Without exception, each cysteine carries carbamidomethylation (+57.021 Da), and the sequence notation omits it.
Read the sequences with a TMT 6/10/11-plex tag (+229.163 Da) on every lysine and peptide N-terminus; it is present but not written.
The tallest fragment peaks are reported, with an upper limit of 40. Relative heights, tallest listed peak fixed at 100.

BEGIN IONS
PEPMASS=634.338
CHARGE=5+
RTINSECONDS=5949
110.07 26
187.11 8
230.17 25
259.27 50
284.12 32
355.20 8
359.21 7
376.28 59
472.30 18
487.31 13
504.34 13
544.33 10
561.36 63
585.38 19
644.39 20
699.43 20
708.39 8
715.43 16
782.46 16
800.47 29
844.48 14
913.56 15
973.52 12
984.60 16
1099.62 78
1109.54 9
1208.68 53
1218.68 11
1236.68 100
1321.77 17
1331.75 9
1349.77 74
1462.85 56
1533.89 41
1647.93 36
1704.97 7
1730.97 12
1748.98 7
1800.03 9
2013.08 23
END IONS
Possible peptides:
- ELLNTLADHLLANTPADVEEAM[+15.9949]GQK [99%]
Monoisotopic mass: 3166.6586 Da
Matched intensity: 89%
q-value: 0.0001
Protein's organism: Bacillus subtilis
Marked peaks:
- y1, 376.28
- y2, 504.34
- y3, 561.36
- y4, 708.39
- b1, 359.21
- b2, 472.30
- b3, 585.38
- b4, 699.43
- b5, 800.47
- b6, 913.56
- b7, 984.60
- b8, 1099.62
- b9, 1236.68
- b10, 1349.77
- b11, 1462.85
- b12, 1533.89
- b13, 1647.93
- b14, 1748.98
- y2-17, 487.31
- y3-17, 544.33
- y4-64, 644.39
- y5-64, 715.43
- y6-64, 844.48
- y7-64, 973.52
- b5-18, 782.46
- b9-18, 1218.68
- b10-18, 1331.75
- b14-18, 1730.97
- a9, 1208.68
- a10, 1321.77
- internal PAD, 284.12
- H immonium, 110.07
- cleaved tag, 230.17

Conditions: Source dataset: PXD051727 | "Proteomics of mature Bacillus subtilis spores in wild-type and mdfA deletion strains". The biological material was derived from Bacillus subtilis PY79. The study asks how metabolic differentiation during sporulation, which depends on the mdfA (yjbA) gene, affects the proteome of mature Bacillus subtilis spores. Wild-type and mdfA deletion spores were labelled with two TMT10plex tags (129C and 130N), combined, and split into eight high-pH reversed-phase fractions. Recorded for this sample: strain: PY79; material: mature spores; extract: high pH reversed-phase peptide fraction; fraction: 4. The digest was prepared with trypsin. Spectra were acquired on Orbitrap Fusion.